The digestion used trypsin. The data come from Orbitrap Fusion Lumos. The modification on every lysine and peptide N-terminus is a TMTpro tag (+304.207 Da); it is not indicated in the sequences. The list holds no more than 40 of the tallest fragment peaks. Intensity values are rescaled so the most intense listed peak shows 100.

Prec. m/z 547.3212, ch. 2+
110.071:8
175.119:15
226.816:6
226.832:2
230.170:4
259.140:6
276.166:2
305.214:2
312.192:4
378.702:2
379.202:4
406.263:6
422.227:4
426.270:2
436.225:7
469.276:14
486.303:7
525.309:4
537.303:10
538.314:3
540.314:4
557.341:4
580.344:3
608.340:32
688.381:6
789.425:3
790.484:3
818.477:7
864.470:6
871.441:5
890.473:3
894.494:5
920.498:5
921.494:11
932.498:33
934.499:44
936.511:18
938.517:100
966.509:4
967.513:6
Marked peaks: y1 = 175.119 | y2-17 = 259.140 | y2 = 276.166 | intact tag = 305.214 | internal PLT = 312.192 | b1 = 406.263 | y4-17 = 469.276 | y4 = 486.303 | b2 = 537.303 | p-18^2+ = 538.314 | y5-17 = 540.314 | y5 = 557.341 | a3 = 580.344 | b3 = 608.340 | y6 = 688.381 | a5 = 790.484 | b5 = 818.477
Top candidate: TMAPLTR
Confidence in the match: 99%
Modifications: only the fixed ones | Elemental formula: C41[13C]7H85N11[15N]2O13S | Share of listed intensity explained: 31% | Backbone bonds with an ion: 5 of 6 | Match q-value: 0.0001 | Precursor neutral mass: 1092.628 Da | Order not fixed by the main ion series: P4-L5